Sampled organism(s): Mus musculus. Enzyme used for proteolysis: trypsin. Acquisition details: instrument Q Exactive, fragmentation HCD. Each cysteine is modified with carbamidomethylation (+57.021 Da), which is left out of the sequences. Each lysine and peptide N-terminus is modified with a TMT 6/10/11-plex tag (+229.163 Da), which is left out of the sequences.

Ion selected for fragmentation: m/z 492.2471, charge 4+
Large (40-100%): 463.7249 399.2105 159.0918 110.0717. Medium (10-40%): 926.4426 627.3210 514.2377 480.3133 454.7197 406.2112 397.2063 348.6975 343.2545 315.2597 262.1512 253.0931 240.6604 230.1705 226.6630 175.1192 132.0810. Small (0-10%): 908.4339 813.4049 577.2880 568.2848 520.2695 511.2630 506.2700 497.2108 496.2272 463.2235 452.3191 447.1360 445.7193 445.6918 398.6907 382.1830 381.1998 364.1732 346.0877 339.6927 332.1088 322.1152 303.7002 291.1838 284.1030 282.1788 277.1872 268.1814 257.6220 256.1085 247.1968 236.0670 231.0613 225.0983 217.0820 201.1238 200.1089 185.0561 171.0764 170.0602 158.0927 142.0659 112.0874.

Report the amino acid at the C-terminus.
Arginine (R)

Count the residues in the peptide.
14 residues long.

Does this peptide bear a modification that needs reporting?
Negative.

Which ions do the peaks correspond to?
y1 175.1192
y2 262.1512
y3 399.2105
y3^2 200.1089
y4 514.2377
y4^2 257.6220
y5 627.3210
y6 813.4049
y12^3 496.2272
b1 343.2545
b2 480.3133
b2^2 240.6604
b3^2 291.1838
b4^2 348.6975
b5^2 406.2112
b6 926.4426
b6^2 463.7249
b7^2 520.2695
b8^2 577.2880
y1-NH3 158.0927
y3-H2O 381.1998
y3-NH3 382.1830
y4-NH3 497.2108
y6-NH3^2 398.6907
b3-H2O^2 282.1788
b4-H2O^2 339.6927
b5-H2O^2 397.2063
b6-H2O 908.4339
b6-H2O^2 454.7197
b7-H2O^2 511.2630
b8-H2O^2 568.2848
a1 315.2597
a2 452.3191
int TD 217.0820
int HS 225.0983
int DD 231.0613
int DH 253.0931
int TDD 332.1088
int DDD 346.0877
int TDDD 447.1360
Imm-H 110.0717
Imm-R-NH3 112.0874
Imm-W 159.0918
intact tag 230.1705

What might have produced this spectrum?
LHTDDDLNWLDHSR (prob. 99%)

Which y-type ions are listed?
y1, y2, y3, y4, y5, y6 and y12.